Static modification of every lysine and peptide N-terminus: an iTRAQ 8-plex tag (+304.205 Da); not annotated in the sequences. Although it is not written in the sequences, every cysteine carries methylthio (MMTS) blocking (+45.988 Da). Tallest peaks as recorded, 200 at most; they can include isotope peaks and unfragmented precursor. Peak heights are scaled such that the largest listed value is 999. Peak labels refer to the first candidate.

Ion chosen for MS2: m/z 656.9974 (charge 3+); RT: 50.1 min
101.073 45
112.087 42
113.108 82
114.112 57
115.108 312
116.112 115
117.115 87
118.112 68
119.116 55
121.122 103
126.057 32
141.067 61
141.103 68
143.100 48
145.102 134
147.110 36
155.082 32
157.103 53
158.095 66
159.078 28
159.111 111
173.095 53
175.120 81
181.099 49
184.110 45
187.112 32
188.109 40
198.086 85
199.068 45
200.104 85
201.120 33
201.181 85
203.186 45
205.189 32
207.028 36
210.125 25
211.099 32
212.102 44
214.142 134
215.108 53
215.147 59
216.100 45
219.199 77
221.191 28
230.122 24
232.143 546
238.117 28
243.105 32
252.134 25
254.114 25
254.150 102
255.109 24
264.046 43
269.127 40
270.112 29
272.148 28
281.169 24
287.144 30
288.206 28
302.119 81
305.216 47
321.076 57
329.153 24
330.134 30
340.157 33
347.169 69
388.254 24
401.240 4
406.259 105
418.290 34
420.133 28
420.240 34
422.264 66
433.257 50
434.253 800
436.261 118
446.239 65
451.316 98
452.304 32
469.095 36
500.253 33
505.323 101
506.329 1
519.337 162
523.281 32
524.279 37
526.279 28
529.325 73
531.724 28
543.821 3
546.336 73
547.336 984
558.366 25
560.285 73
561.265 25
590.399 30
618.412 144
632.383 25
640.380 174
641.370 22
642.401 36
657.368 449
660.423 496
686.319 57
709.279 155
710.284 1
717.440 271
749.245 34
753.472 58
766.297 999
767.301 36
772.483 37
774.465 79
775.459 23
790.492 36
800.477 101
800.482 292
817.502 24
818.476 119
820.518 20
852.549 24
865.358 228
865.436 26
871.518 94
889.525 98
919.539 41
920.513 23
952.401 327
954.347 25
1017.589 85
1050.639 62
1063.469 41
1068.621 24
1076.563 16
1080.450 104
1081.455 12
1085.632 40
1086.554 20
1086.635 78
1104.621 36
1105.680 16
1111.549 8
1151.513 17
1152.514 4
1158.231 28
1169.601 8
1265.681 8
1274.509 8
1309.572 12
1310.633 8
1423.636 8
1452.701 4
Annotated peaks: 175.120 [y1 +R]; 232.143 [y2 +G]; 347.169 [y3 +D]; 446.239 [y4 +V]; 560.285 [y5 +N]; 709.279 [y6 +C]; 766.297 [y7 +G]; 865.358 [y8 +V]; 952.401 [y9 +S]; 1080.450 [y10 +Q]; 1151.513 [y11 +A]; 1309.572 [y13 +GT]; 434.253 [b1 +E]; 547.336 [b2 +I]; 660.423 [b3 +L]; 717.440 [b4 +G]; 889.525 [b6 +TA]; 1017.589 [b7 +Q]; 1104.621 [b8 +S]; 158.095 [y1-NH3]; 329.153 [y3-H2O]; 215.108 [y4-NH3^2]; 531.724 [y10-H2O^2]; 529.325 [b2-H2O]; 642.401 [b3-H2O]; 800.482 [b5-H2O]; 871.518 [b6-H2O]; 406.259 [a1]; 519.337 [a2]; 141.067 [internal-GT-H2O]; 159.078 [internal-GT]; 198.086 [internal-QS-H2O]; 200.104 [internal-AQ]; 207.028 [internal-GC]; 216.100 [internal-QS]; 264.046 [internal-CN]; 112.087 [imm. R-NH3]; 113.108 [tag reporter]; 114.112 [tag reporter]; 115.108 [tag reporter]; 116.112 [tag reporter]; 117.115 [tag reporter]; 118.112 [tag reporter]; 119.116 [tag reporter]; 121.122 [tag reporter]; 710.284 [y6 iso1]; 767.301 [y7 iso1]; 1081.455 [y10 iso1]; 1152.514 [y11 iso1]
Candidate peptides:
1. EILGTAQSVGCNVDGR (99%)
Molecular formula: C73[13C]7H137N24[15N]O28S2 | Precursor error: -0.4 ppm | Intensity explained: 61% | Bond coverage: 15 of 15 | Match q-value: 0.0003 | Source protein: Large ribosomal subunit protein uL11 (RPL12, P30050) | Taxon: Homo sapiens

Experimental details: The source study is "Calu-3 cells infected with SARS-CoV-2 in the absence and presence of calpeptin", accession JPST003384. The biological material was derived from Homo sapiens. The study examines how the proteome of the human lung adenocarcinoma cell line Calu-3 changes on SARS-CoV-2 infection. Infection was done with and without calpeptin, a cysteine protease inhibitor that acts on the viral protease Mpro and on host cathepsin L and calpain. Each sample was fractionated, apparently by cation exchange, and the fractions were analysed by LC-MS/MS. Conditions of this sample: strain: Calu-3; material: cells. The peptides result from digestion with trypsin. Recorded on TripleTOF 5600.